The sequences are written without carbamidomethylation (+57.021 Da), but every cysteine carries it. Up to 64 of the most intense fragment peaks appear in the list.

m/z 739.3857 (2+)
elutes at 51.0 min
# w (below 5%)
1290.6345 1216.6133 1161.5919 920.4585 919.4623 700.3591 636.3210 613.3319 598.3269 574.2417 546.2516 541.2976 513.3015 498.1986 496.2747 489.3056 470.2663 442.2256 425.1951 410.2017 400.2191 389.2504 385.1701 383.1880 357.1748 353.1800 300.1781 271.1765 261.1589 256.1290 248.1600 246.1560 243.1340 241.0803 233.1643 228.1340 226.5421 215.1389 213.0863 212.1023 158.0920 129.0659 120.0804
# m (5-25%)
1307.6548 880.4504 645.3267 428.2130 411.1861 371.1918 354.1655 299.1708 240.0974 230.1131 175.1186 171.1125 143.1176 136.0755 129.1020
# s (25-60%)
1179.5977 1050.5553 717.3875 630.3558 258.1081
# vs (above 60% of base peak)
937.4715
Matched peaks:
y1 +R 175.1186
y2 +A 246.1560
y6 630.3558
y7 +S 717.3875
y8 +Y 880.4504
y9 +G 937.4715
y10 +L 1050.5553
y11 +E 1179.5977
y12 +Q 1307.6548
b2 +AV 171.1125
b3 +Q 299.1708
b4 +E 428.2130
b5 +L 541.2976
y1-NH3 158.0920
y6-NH3 613.3319
y7-NH3 700.3591
y9-H2O 919.4623
y11-H2O 1161.5919
y12-NH3 1290.6345
y12-H2O++ 645.3267
b4-H2O 410.2017
b4-NH3 411.1861
a2 143.1176
a3 271.1765
a4 400.2191
a5 513.3015
internal-EL-CO 215.1389
internal-VQ 228.1340
internal-QE-CO 230.1131
internal-QE-H2O 240.0974
internal-EL 243.1340
internal-QE 258.1081
internal-QEL-H2O 353.1800
internal-VQE 357.1748
internal-QEL 371.1918
imm Y 136.0755
y9-H2O M+1 920.4585
Putative peptide: AVQELGYSPSSIAR - 99%
PTMs: none
Elemental formula: C64H104N18O22
Calculated mass: 1476.7573 Da
Explained intensity: 86%
From protein: Transcriptional regulator (Ferpe_0153, H9U9W3)
Protein's organism: Fervidobacterium pennivorans
Residues whose order the peaks leave open: A1-V2, P9-I12

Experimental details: Source organism: Fervidobacterium pennivorans DSM 9078. Enzyme used for proteolysis: trypsin. Source instrument: Orbitrap Exploris 480.